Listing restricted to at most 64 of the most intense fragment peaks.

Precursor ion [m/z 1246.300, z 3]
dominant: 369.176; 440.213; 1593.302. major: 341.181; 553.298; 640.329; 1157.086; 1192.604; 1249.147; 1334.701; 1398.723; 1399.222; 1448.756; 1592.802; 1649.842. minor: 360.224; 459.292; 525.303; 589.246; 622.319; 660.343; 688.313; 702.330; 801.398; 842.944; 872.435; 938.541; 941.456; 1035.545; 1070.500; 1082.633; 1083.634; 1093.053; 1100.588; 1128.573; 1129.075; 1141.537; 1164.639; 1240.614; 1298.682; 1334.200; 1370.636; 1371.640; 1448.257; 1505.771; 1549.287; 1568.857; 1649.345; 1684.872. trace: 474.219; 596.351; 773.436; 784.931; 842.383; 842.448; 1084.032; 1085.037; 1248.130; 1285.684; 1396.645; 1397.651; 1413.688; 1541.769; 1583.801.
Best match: [Gln->pyro-Glu]-QTGVAISSDVEAVLAGADC[Carbamidomethyl]LIDFTRPEGTLAHVAAAK 99%
PTMs: cyclisation to pyroglutamate on the N-terminus and carbamidomethylation on C19 | Molecular formula: C162H262N44O55S | Theoretical neutral mass: 3735.8778 Da | Precursor neutral mass: 3735.878 Da
Fragment ions: 341.181 is a4, 360.224 is y4, 369.176 is b4, 440.213 is b5, 459.292 is y5, 525.303 is a6, 553.298 is b6, 596.351 is y6, 622.319 is b7-H2O, 640.329 is b7, 784.931 is y15++, 842.383 is b9, 842.448 is y16++, 842.944 is y16++ isotope, 938.541 is y10, 941.456 is b10, 1035.545 is y19++, 1070.500 is b11, 1093.053 is y20++, 1128.573 is y21++, 1129.075 is y21++ isotope, 1141.537 is b12, 1157.086 is y22++, 1164.639 is y12, 1192.604 is y23++, 1240.614 is b13, 1249.147 is y24++, 1298.682 is y25++, 1334.200 is y26++, 1334.701 is y26++ isotope, 1398.723 is y27++, 1399.222 is y27++ isotope, 1448.257 is y28++, 1448.756 is y28++ isotope, 1505.771 is y29++, 1549.287 is y30++, 1568.857 is y15, 1583.801 is y31-H2O++, 1592.802 is y31++, 1593.302 is y31++ isotope, 1649.345 is y32++, 1649.842 is y32++ isotope, 1684.872 is y33++

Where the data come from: The sample under study is from Cupriavidus necator H16. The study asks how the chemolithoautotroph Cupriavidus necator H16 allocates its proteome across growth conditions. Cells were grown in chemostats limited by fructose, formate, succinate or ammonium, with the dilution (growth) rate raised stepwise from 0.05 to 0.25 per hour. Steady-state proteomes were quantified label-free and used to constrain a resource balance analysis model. Sample conditions: strain: H16 (DSM 428); genome: GCA_000009285.2; material: whole cells; setting: chemostat steady state; medium: minimal medium, ammonium limitation (fructose carbon source); dilution rate: 0.20 per hour. Enzymatic digestion was performed using trypsin. The instrument in this experiment was Q Exactive HF; ions were fragmented by HCD.